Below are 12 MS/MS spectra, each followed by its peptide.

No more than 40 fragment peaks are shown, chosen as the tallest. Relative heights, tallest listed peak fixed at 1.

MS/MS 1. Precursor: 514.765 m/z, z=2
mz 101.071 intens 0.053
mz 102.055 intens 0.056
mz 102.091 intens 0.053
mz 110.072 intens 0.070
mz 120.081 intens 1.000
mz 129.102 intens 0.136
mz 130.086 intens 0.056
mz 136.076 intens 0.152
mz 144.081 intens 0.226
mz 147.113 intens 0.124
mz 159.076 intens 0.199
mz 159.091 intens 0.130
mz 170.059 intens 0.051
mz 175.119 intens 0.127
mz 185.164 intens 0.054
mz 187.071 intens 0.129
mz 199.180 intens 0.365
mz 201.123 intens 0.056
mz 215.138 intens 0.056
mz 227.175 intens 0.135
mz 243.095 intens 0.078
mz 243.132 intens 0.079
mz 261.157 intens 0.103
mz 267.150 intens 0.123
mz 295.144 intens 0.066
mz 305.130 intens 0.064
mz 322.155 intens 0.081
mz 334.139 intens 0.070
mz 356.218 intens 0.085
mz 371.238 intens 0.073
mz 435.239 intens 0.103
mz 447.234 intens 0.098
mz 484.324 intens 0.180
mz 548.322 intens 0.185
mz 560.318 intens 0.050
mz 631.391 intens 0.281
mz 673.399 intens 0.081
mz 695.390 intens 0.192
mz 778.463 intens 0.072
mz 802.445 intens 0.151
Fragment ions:
175.119  y1
322.155  y2
435.239  y3
548.322  y4
695.390  y5
187.071  b2
334.139  b3
305.130  y2-NH3
371.238  y3-CH4SO
484.324  y4-CH4SO
631.391  y5-CH4SO
778.463  y6-CH4SO
159.076  a2
120.081  immonium F
ID: DAFFLLM[+15.9949]R
Match probability: 0.99
Monoisotopic mass: 1027.5161 Da
Backbone bonds with an ion: 6 of 7
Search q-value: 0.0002

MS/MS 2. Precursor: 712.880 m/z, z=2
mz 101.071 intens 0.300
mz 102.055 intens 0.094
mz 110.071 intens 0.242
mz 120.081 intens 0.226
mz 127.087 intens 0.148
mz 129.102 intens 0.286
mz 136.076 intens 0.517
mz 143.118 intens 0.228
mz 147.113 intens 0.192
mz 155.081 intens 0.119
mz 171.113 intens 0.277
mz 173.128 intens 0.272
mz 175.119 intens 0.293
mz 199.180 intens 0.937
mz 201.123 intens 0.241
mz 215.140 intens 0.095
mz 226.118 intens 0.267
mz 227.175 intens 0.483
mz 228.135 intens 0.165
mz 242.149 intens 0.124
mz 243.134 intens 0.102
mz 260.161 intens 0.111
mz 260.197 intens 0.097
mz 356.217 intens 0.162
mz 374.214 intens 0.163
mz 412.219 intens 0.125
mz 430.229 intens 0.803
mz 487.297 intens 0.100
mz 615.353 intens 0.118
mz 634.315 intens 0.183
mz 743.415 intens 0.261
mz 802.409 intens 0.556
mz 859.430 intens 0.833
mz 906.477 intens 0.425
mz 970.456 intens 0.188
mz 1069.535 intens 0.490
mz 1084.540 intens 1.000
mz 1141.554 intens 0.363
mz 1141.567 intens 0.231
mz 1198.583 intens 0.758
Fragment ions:
175.119  y1
374.214  y3
487.297  y4
615.353  y5
743.415  y6
906.477  y7
1069.535  y8
1198.583  y9
227.175  b2
356.217  b3
199.180  a2
101.071  immonium Q
102.055  immonium E
136.076  immonium Y
ID: LIEYYQQLAQR
Match probability: 0.99
Monoisotopic mass: 1423.7460 Da
Backbone bonds with an ion: 8 of 10
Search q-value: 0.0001
Taxon: Danio rerio

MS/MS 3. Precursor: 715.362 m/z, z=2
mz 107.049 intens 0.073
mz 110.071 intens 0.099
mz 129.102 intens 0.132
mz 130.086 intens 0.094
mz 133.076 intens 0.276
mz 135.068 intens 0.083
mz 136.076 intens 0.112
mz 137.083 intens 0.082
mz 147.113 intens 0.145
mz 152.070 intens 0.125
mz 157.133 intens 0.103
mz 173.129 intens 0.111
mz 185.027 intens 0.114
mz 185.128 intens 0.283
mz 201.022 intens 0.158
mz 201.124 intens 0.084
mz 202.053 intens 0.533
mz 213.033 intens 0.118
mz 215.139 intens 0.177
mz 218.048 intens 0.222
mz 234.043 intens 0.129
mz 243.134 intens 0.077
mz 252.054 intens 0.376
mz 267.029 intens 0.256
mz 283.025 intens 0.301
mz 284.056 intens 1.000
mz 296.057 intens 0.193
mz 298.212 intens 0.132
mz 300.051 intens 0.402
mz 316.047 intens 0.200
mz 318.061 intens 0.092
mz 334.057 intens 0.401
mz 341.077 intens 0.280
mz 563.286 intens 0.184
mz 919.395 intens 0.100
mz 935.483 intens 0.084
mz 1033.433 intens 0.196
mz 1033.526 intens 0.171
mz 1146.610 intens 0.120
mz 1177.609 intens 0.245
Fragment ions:
147.113  y1
919.395  y8
1033.433  y9
185.128  b2
298.212  b3
129.102  y1-H2O
130.086  y1-NH3
157.133  a2
ID: LALVNGENVEDEK
Match probability: 0.90
Monoisotopic mass: 1428.7096 Da
Backbone bonds with an ion: 5 of 12
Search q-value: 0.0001
Taxon: Danio rerio

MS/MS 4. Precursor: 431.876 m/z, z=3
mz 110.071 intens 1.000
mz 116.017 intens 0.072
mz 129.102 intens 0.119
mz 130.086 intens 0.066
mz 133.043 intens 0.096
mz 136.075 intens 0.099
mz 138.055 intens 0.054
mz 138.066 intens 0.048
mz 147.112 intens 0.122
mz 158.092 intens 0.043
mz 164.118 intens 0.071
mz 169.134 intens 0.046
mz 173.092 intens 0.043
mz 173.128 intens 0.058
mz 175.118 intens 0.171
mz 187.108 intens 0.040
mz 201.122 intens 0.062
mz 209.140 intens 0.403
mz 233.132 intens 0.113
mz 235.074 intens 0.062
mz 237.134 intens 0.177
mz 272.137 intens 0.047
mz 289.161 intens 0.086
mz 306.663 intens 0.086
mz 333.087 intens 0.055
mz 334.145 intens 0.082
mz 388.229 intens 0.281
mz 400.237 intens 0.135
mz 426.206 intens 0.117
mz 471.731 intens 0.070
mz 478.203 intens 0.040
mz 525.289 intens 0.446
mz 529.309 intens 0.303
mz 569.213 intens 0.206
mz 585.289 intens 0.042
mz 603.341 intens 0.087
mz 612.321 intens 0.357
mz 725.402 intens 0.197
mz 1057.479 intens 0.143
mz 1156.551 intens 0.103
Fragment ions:
175.118  y1
289.161  y2
388.229  y3
525.289  y4
612.321  y5
306.663  y5++
725.402  y6
471.731  y8++
1057.479  y9
1156.551  y10
237.134  b2
569.213  b5
158.092  y1-NH3
272.137  y2-NH3
209.140  a2
173.128  internal-LS-CO
201.122  internal-LS
333.087  internal-DGC[+57.0215]
110.071  immonium H
133.043  immonium C(cam)
ID: HVDGC[+57.0215]LSHVNR
Match probability: 0.99
Monoisotopic mass: 1292.6044 Da
Backbone bonds with an ion: 9 of 10
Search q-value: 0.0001
Taxon: Danio rerio

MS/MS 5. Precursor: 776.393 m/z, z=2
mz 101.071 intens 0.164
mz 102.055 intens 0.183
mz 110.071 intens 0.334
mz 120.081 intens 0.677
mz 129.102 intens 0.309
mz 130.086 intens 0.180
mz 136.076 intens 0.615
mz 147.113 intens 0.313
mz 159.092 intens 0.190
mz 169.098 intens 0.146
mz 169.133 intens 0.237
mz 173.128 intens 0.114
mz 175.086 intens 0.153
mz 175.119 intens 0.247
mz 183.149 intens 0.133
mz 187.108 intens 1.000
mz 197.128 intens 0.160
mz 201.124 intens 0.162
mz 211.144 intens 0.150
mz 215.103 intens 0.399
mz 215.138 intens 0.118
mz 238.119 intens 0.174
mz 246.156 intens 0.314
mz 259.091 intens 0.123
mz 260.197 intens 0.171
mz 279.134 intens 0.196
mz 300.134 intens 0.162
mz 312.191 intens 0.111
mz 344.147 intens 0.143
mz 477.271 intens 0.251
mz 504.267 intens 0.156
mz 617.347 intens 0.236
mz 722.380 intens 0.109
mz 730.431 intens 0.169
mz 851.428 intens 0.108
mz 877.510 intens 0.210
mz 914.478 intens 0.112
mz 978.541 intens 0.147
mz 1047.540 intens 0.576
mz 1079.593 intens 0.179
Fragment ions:
147.113  y1
260.197  y2
504.267  y4
617.347  y5
730.431  y6
877.510  y7
978.541  y8
1079.593  y9
215.103  b2
344.147  b3
129.102  y1-H2O
130.086  y1-NH3
187.108  a2
259.091  internal-EE
102.055  immonium E
120.081  immonium F
ID: DVEETTFIIEDLK
Match probability: 0.99
Monoisotopic mass: 1550.7716 Da
Backbone bonds with an ion: 10 of 12
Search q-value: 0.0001
Taxon: Danio rerio

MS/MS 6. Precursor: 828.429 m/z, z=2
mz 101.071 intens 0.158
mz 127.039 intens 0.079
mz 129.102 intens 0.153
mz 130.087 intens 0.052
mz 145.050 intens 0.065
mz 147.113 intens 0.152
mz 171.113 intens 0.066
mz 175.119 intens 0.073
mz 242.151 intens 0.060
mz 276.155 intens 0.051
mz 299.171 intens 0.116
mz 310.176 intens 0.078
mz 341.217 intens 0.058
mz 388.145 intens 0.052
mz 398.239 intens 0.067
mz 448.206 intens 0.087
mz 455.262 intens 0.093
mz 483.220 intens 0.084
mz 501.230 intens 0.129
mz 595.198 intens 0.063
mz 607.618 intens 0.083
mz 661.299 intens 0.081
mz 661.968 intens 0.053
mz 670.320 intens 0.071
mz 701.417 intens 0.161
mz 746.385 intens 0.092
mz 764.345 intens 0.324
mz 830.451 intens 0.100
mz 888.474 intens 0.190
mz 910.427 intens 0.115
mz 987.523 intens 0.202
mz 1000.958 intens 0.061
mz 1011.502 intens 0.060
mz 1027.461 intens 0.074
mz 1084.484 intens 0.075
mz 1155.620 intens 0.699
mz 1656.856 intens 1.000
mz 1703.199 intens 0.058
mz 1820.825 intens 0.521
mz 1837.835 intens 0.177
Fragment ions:
147.113  y1
276.155  y2
1155.620  y10
171.113  b2
299.171  b3
501.230  b5
129.102  y1-H2O
130.087  y1-NH3
483.220  b5-H2O
388.145  internal-GQSD
101.071  immonium Q
ID: LGQSDPAPLQHHVEK
Match probability: 0.90
Monoisotopic mass: 1654.8427 Da
Backbone bonds with an ion: 5 of 14
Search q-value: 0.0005
Taxon: Danio rerio

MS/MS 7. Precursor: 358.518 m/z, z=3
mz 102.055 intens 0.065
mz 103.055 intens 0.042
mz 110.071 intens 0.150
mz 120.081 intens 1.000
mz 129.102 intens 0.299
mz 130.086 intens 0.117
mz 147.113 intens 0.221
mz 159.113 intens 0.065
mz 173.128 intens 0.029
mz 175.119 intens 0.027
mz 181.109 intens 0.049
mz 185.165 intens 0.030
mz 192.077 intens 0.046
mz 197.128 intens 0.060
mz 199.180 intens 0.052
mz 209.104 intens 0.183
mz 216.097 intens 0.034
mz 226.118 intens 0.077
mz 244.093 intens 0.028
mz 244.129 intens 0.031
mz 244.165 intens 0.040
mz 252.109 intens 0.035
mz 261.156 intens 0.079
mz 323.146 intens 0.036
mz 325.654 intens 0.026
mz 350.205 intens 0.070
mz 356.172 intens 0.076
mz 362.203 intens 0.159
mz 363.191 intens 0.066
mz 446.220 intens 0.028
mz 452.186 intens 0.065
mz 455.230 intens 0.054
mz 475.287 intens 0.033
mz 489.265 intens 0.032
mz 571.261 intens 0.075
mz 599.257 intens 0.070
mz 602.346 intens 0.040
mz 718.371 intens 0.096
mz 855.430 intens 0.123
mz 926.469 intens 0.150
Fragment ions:
147.113  y1
261.156  y2
362.203  y3
475.287  y4
718.371  y6
855.430  y7
926.469  y8
356.172  b3
599.257  b5
129.102  y1-H2O
130.086  y1-NH3
244.129  y2-NH3
571.261  a5
181.109  internal-AH-CO
209.104  internal-AH
216.097  internal-TN
244.093  internal-NE
252.109  internal-HN
323.146  internal-AHN
452.186  internal-AHNE
102.055  immonium E
110.071  immonium H
120.081  immonium F
ID: FAHNELTNK
Match probability: 0.99
Monoisotopic mass: 1072.5302 Da
Backbone bonds with an ion: 7 of 8
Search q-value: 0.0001
Taxon: Danio rerio

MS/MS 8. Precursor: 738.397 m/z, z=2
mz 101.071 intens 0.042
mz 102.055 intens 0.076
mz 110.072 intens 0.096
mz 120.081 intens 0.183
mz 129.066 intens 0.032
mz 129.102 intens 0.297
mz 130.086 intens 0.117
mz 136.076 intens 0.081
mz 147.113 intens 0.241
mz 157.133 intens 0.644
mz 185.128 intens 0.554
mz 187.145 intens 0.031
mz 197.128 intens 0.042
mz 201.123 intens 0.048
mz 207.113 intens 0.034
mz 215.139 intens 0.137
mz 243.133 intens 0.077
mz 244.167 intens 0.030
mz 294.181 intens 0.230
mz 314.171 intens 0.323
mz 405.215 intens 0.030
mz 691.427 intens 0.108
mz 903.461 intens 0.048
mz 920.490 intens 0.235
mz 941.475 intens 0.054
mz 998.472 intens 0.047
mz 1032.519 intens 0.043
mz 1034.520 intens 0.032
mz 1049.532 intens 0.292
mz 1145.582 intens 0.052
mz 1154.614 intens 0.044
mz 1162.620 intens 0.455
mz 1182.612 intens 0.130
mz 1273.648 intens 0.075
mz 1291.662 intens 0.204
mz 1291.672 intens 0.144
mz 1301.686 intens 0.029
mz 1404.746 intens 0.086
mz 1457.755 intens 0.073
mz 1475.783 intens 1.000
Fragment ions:
147.113  y1
294.181  y2
691.427  y5
920.490  y7
1049.532  y8
1162.620  y9
1291.662  y10
1404.746  y11
185.128  b2
314.171  b3
941.475  b8
1182.612  b10
129.102  y1-H2O
130.086  y1-NH3
405.215  y3-NH3
903.461  y7-NH3
1032.519  y8-NH3
1273.648  y10-H2O
157.133  a2
1154.614  a10
1475.783  precursor
215.139  internal-LE-CO
243.133  internal-LE
101.071  immonium Q
102.055  immonium E
120.081  immonium F
ID: ALELENDRLQFK
Match probability: 0.99
Monoisotopic mass: 1474.7780 Da
Backbone bonds with an ion: 9 of 11
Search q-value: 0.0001
Taxon: Danio rerio

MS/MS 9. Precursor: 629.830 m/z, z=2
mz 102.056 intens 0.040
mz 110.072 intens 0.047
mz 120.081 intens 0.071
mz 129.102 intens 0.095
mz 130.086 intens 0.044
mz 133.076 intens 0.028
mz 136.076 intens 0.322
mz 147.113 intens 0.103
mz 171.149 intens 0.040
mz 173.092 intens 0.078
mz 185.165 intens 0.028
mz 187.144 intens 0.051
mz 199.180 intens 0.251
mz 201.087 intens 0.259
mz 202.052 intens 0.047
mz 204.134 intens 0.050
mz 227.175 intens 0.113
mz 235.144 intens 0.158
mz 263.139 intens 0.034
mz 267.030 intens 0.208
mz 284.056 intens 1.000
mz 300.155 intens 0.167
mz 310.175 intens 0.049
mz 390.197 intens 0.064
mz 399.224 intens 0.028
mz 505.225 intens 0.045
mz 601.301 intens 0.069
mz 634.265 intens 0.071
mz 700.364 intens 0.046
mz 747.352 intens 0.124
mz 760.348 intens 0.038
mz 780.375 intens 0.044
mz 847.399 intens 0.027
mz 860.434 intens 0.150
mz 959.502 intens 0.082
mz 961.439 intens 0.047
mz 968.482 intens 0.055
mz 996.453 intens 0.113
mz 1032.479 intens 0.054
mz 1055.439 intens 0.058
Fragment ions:
147.113  y1
204.134  y2
390.197  y4
505.225  y5
634.265  y6
747.352  y7
860.434  y8
959.502  y9
201.087  b2
300.155  b3
399.224  b4
129.102  y1-H2O
130.086  y1-NH3
173.092  a2
102.056  immonium E
ID: AEVVLIEDGEGK
Match probability: 0.99
Monoisotopic mass: 1257.6452 Da
Backbone bonds with an ion: 9 of 11
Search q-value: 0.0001
Taxon: Danio rerio

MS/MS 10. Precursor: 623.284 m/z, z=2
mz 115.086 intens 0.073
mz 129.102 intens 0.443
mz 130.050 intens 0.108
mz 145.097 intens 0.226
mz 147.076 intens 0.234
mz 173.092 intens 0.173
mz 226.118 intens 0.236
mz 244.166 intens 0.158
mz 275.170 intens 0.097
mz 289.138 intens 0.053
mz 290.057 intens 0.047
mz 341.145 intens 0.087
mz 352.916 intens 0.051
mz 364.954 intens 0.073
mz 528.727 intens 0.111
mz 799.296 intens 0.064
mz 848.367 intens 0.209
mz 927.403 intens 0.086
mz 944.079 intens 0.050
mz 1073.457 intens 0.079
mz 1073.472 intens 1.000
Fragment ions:
147.076  y1
275.170  y2
848.367  y7
1073.472  y9
173.092  b2
130.050  y1-NH3
528.727  y9-NH3++
145.097  a2
226.118  internal-PQ
341.145  internal-PQD
ID: TAPQDAEEEKQ
Match probability: 0.90
Monoisotopic mass: 1244.5521 Da
Backbone bonds with an ion: 4 of 10
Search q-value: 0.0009
Taxon: Danio rerio

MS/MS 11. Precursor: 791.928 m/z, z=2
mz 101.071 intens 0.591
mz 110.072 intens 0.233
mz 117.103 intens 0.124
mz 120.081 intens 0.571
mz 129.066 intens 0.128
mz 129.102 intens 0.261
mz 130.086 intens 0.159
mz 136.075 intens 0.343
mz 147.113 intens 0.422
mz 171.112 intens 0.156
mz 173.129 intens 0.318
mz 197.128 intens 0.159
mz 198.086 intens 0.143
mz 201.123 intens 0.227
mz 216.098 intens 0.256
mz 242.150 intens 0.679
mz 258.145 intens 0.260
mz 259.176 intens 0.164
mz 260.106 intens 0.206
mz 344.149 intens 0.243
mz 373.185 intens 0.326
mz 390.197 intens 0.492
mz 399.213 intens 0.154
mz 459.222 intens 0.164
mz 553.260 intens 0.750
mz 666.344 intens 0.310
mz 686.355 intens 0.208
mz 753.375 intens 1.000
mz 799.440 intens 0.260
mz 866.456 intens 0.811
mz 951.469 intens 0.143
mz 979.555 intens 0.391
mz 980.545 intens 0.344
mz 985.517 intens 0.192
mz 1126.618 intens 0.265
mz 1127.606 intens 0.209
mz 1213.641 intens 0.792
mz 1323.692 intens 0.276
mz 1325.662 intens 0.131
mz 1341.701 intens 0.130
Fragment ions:
147.113  y1
390.197  y3
553.260  y4
666.344  y5
753.375  y6
866.456  y7
979.555  y8
1126.618  y9
1213.641  y10
1341.701  y11
129.066  b2
242.150  b3
129.102  y1-H2O
130.086  y1-NH3
258.145  y2-H2O
1323.692  y11-H2O
101.071  a2
171.112  internal-GI
173.129  internal-LS-CO
198.086  internal-QS-H2O
201.123  internal-LS
216.098  internal-QS
120.081  immonium F
136.075  immonium Y
ID: AGIQSFLLSIYNEK
Match probability: 0.99
Monoisotopic mass: 1581.8403 Da
Backbone bonds with an ion: 11 of 13
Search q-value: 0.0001
Taxon: Danio rerio

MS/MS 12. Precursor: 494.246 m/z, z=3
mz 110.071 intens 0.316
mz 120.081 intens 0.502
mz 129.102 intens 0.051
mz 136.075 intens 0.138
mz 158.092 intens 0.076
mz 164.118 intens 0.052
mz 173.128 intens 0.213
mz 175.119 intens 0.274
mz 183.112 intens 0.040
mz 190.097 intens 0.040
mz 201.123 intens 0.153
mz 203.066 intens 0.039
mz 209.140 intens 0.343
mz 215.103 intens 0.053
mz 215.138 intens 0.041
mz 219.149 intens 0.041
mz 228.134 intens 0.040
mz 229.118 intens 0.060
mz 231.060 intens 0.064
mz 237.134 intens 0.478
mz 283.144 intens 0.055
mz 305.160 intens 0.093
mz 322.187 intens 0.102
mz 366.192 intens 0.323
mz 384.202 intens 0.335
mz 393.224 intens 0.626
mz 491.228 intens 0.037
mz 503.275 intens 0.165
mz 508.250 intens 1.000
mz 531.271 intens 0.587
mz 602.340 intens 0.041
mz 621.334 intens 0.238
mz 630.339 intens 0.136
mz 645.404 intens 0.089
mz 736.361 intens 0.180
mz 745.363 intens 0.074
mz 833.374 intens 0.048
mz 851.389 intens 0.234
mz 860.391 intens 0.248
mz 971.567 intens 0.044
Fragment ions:
175.119  y1
322.187  y2
393.224  y3
508.250  y4
621.334  y5
736.361  y6
851.389  y7
237.134  b2
384.202  b3
531.271  b4
630.339  b5
745.363  b6
860.391  b7
158.092  y1-NH3
305.160  y2-NH3
491.228  y4-NH3
833.374  y7-H2O
366.192  b3-H2O
209.140  a2
503.275  a4
602.340  a5
201.123  internal-DL-CO
203.066  internal-DD-CO
215.103  internal-VD
229.118  internal-DL
231.060  internal-DD
110.071  immonium H
120.081  immonium F
ID: HVFFVDDLDAFR
Match probability: 0.99
Monoisotopic mass: 1479.7147 Da
Backbone bonds with an ion: 10 of 11
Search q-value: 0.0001
Taxon: Danio rerio

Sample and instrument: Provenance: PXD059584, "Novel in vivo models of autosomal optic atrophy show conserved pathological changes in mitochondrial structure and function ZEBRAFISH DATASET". Species sampled: Danio rerio. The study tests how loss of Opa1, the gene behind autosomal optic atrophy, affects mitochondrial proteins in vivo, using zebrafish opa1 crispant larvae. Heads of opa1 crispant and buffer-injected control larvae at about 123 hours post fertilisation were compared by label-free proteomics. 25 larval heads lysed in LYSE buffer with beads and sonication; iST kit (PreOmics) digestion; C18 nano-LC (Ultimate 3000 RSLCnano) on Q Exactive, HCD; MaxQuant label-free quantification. enzyme=trypsin. Acquired on Q Exactive. Processing: isotope clusters collapsed and converted to charge 1; other peaks left as measured.